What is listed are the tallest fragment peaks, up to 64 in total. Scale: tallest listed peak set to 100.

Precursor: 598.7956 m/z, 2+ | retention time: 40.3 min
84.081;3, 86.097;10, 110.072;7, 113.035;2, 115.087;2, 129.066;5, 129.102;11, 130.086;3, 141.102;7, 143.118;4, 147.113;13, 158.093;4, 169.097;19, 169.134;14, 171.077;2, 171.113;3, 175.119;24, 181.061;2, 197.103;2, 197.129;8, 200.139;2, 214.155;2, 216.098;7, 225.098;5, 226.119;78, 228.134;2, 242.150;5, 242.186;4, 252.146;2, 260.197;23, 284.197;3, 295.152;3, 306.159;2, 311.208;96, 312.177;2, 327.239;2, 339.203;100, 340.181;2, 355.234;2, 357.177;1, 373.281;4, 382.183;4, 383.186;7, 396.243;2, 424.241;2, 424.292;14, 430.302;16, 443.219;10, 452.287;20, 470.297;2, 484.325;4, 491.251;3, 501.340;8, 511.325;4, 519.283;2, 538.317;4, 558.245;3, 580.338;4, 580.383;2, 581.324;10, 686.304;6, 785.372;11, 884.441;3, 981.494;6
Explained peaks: y1 (175.119), y2 (306.159), y3 (443.219), y4 (558.245), y5 (686.304), y6 (785.372), y7 (884.441), y8 (981.494), y8++ (491.251), b2 (216.098), y1-NH3 (158.093), imm(H) (110.072)
First choice: TNPVVQDHMR
Posterior probability: 90%
Elemental formula: C49H81N17O16S
Monoisotopic mass: 1195.5768 Da
Precursor mass error: -0.1 ppm
Matched intensity: 13%
Bond coverage: 8 of 9
Order not shown by the fragments: T1-N2

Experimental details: The sample under study is from Staphylococcus aureus. Recorded for this sample: strain: SA191REV (sequence type 239); material: cells; medium: LB. The protein sample was treated with trypsin for digestion. These spectra were measured on Q Exactive HF.